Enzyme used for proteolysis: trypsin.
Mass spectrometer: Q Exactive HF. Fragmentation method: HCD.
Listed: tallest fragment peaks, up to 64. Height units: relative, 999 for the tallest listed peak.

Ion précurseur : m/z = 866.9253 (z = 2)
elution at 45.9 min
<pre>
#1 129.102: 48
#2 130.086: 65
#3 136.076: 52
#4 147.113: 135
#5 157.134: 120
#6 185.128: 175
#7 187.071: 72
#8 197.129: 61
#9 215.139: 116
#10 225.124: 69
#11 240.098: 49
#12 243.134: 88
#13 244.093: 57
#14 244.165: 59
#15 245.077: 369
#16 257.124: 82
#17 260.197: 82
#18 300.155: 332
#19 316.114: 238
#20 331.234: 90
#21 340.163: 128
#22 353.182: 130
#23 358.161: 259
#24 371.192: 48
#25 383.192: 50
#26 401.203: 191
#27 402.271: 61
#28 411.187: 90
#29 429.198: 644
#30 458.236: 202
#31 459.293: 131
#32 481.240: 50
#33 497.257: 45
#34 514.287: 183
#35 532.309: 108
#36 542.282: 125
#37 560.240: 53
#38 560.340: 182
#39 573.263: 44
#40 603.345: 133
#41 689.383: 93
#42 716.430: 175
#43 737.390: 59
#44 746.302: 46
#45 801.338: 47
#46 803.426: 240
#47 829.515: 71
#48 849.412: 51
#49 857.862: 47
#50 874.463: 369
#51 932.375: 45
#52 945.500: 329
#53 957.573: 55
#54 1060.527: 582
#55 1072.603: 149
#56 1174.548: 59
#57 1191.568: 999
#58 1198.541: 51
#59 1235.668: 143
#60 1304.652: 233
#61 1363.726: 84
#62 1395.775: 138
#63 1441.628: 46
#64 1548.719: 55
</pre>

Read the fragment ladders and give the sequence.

In neutral form, the 2+ precursor at m/z 866.9253 has a mass of 1731.836 Da.

y ions read from the C-terminal end; the starting point is water plus a proton (19.018):
y1 147.113: +128.095 = K
y2 260.197: +113.084 = L/I
y3 331.234: +71.037 = A
y4 402.271: +71.037 = A
y5 459.293: +57.022 = G
y6 560.340: +101.047 = T
y7 689.383: +129.043 = E
y8 803.426: +114.043 = N
y9 874.463: +71.037 = A
y10 945.500: +71.037 = A
y11 1060.527: +115.027 = D
y12 1191.568: +131.041 = M
y13 1304.652: +113.084 = L/I
y15 1548.719: +244.067 = a gap that may be D + E (this step gives no order)
Gap between the last y ion and the whole peptide (MH+): 184.12 = a gap that may be A + L/I (this step gives no order)

b series, read from the N-terminus, beginning at a proton (1.007):
b2 185.128: +184.121 = a gap that may be A + L/I (this step gives no order)
b3 300.155: +115.027 = possibly D
b4 429.198: +129.043 = E
b5 542.282: +113.084 = L/I

From these steps alone: {184.121}{115.027}ELMDAANETGAALK. Leu and Ile weigh the same, so both are written L.

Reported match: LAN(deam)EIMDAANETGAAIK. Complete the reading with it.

Gap 184.121 -> LA (184.121)
Gap 115.027 -> N(deam) (115.027)
Peptide mass: 1731.835 Da (calculated).

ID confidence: 99%
Ions assigned: y1 = 147.113, y2 = 260.197, y3 = 331.234, y4 = 402.271, y5 = 459.293, y6 = 560.340, y7 = 689.383, y8 = 803.426, y9 = 874.463, y10 = 945.500, y11 = 1060.527, y12 = 1191.568, y13 = 1304.652, y15 = 1548.719, b2 = 185.128, b3 = 300.155, b4 = 429.198, b5 = 542.282, y1-H2O = 129.102, y1-NH3 = 130.086, y12-NH3 = 1174.548, b4-H2O = 411.187, a2 = 157.134, a4 = 401.203, a5 = 514.287, int AN(deam) = 187.071, int EI-CO = 215.139, int EI-H2O = 225.124, int EI = 243.134, int NE = 244.093, int N(deam)E = 245.077, int AAN = 257.124, int AN(deam)E = 316.114, int N(deam)EI = 358.161